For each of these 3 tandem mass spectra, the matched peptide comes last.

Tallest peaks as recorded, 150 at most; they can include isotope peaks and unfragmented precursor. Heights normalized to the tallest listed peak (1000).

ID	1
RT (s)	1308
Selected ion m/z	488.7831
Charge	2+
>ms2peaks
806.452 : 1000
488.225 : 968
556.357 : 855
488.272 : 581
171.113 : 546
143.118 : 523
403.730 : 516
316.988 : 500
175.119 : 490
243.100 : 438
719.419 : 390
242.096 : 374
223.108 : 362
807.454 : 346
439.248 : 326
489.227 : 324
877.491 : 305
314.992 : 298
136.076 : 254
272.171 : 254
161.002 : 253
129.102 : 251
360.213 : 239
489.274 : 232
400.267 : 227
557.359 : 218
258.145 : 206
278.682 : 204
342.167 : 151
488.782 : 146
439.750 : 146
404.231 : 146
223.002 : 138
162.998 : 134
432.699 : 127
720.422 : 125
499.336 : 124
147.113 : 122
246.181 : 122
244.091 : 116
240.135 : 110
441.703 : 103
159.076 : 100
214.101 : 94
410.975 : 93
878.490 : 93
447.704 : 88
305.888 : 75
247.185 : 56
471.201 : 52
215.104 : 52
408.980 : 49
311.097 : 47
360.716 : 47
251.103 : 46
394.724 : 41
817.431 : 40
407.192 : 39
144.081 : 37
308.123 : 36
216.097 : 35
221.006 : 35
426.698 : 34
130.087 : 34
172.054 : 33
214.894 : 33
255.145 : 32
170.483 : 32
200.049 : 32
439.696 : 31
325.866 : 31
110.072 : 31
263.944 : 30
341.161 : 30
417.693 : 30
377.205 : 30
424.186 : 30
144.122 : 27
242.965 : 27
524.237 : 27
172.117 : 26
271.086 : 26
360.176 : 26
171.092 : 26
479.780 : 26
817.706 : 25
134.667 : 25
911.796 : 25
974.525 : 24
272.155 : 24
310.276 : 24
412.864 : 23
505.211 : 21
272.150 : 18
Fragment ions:
y1	175.119
y2	272.171
y3	400.267
y4	499.336
y5	556.357
y5 2+	278.682
y6	719.419
y6 2+	360.213
y7	806.452
y7 2+	403.730
y8	877.491
y8 2+	439.248
b2	171.113
b3	258.145
y2-NH3	255.145
y7-H2O 2+	394.724
b3-H2O	240.135
a2	143.118
prec-H2O 2+	479.780
prec 2+	488.782
int AS	159.076
int SY-CO	223.108
int SY	251.103
int SYG	308.123
int SYGV	407.192
imm. Y	136.076
a2 iso1	144.122
b2 iso1	172.117
y6 2+ iso1	360.716
y7 2+ iso1	404.231
y8 2+ iso1	439.750
y5 iso1	557.359
y6 iso1	720.422
y7 iso1	807.454
y8 iso1	878.490
Candidates:
  VASYGVKPR	0.99
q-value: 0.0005; Taxon: Homo sapiens

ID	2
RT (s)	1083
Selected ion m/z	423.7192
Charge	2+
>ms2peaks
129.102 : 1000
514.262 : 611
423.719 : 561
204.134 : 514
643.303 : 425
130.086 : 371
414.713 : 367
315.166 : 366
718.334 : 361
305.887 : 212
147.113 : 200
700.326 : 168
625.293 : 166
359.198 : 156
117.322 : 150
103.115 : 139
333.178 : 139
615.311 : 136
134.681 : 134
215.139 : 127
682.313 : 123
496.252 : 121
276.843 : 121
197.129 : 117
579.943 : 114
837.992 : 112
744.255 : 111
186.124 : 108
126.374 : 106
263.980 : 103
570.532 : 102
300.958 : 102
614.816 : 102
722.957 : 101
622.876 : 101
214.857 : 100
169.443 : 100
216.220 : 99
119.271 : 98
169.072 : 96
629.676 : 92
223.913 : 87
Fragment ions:
y1	147.113
y2	204.134
y7	718.334
b6	643.303
b7	700.326
y1-H2O	129.102
y1-NH3	130.086
y2-H2O	186.124
b6-H2O	625.293
b7-H2O	682.313
a6	615.311
prec-H2O 2+	414.713
prec 2+	423.719
Candidates:
  KSPNDTGK	0.85
  something else	0.15
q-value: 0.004; Taxon: Homo sapiens

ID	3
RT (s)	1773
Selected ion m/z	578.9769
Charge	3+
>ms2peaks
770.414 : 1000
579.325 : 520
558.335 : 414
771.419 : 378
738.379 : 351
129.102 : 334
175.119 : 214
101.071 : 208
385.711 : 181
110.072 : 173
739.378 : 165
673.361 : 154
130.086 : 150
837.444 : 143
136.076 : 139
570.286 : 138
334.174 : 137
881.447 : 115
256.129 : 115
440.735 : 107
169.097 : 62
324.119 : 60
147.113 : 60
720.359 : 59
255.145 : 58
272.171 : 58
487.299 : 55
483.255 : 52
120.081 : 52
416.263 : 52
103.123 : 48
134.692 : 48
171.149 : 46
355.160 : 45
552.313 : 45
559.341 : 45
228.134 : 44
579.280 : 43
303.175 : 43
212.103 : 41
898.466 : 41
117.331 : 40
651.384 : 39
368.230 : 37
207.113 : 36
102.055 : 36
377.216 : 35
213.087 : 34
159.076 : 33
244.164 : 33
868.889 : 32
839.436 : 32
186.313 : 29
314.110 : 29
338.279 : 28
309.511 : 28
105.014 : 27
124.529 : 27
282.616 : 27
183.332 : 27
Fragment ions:
y1	175.119
y2	303.175
y3	416.263
y4	487.299
y5	558.335
y6	673.361
y7	770.414
y7 2+	385.711
y8	898.466
b5	483.255
b6	570.286
b7 2+	334.174
b8	738.379
b9	837.444
y8-NH3	881.447
y8-H2O 2+	440.735
b8-H2O	720.359
a2	159.076
int PA	169.097
int PD	213.087
int VQ	228.134
int PAS	256.129
int PDAA	355.160
imm. Q	101.071
imm. E	102.055
y5 iso1	559.341
b8 iso1	739.378
y7 iso1	771.419
Candidates:
  GEKPASPAVQPDAALQR	0.99
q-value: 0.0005; Taxon: Homo sapiens

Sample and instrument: The analysed material came from Homo sapiens. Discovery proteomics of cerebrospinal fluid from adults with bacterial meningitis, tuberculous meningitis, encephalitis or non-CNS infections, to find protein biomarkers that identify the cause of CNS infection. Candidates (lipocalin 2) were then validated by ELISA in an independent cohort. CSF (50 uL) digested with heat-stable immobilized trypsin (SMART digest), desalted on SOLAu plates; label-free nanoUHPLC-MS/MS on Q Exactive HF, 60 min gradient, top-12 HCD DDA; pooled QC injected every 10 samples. Protease: trypsin. Acquisition was done on Q Exactive HF.